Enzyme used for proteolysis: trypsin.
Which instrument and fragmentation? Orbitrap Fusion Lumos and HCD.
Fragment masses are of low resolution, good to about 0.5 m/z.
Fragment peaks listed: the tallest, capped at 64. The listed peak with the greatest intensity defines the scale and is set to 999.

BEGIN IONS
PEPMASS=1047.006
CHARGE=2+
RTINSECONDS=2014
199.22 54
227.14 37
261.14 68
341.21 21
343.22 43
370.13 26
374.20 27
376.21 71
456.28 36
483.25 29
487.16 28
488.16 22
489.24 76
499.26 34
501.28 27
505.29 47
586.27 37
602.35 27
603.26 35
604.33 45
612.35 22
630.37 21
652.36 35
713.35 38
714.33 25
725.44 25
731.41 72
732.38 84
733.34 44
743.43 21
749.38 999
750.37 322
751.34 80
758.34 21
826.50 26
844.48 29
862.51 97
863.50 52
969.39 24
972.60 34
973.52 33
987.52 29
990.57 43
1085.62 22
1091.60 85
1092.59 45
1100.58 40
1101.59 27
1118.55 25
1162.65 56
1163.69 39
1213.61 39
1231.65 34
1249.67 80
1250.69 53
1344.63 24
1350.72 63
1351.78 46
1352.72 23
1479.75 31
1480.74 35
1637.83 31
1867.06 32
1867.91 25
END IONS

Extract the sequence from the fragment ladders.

The neutral mass of the precursor (m/z 1047.006, 2+) is 2091.997 Da.

The y series goes from the C-terminus, and its starting value is water plus a proton (19.018):
y2 261.14: +242.12 = perhaps E + L/I, or K/Q + N (order unknown)
y3 376.21: +115.07 = D
y4 505.29: +129.08 = E
y5 652.36: +147.07 = F
y6 749.38: +97.02 = P
y7 862.51: +113.13 = L/I
y8 990.57: +128.06 = K/Q
y9 1091.60: +101.03 = T
y10 1162.65: +71.05 = A
y11 1249.67: +87.02 = S
y12 1350.72: +101.05 = T
y13 1479.75: +129.03 = E
y15 1637.83: +158.08 = perhaps A + S, or G + T (order unknown)
From the final y ion to the whole peptide (MH+): 455.17 = residues not identified by this step

The b ions, taken from the N-terminus, build up from a proton (1.007):
b2 227.14: +226.13 = perhaps E + P, or L/I + L/I (order unknown)
b? 341.21: +114.07 = a mass that would fit N, or G + G
b? 456.28: +115.07 = D
b? 743.43: +287.15 = perhaps M + R, or T + W (order unknown)
b? 1344.63: +601.20 = residues not identified by this step

Combined: {226.13}{114.07}D{158.08}ETSAT(K/Q)LPFED{242.12}. These steps give only the mass of each gap. Each L may be isoleucine.

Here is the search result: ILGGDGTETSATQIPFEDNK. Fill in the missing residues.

IL accounts for the 226.13 gap (calc. 226.168).
GG accounts for the 114.07 gap (calc. 114.043).
GT accounts for the 158.08 gap (calc. 158.069).
NK accounts for the 242.12 gap (calc. 242.138).
Peptide mass: 2091.996 Da (calculated).

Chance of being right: 99%
Explained peaks:
261.14 y2+
376.21 y3+
505.29 y4+
652.36 y5+
749.38 y6+
862.51 y7+
990.57 y8+
1091.60 y9+
1162.65 y10+
1249.67 y11+
1350.72 y12+
1479.75 y13+
1637.83 y15+
227.14 b2+
341.21 b4+
456.28 b5+
743.43 b8+
1344.63 b14+
732.38 y6-NH3+
972.60 y8-H2O+
725.44 b8-H2O+
826.50 b9-H2O+
1085.62 b12-H2O+
1213.61 b13-H2O+
199.22 a2+
733.34 y6-NH3+ M+1
750.37 y6+ M+1
863.50 y7+ M+1
1092.59 y9+ M+1
1163.69 y10+ M+1
1250.69 y11+ M+1
1351.78 y12+ M+1
1480.74 y13+ M+1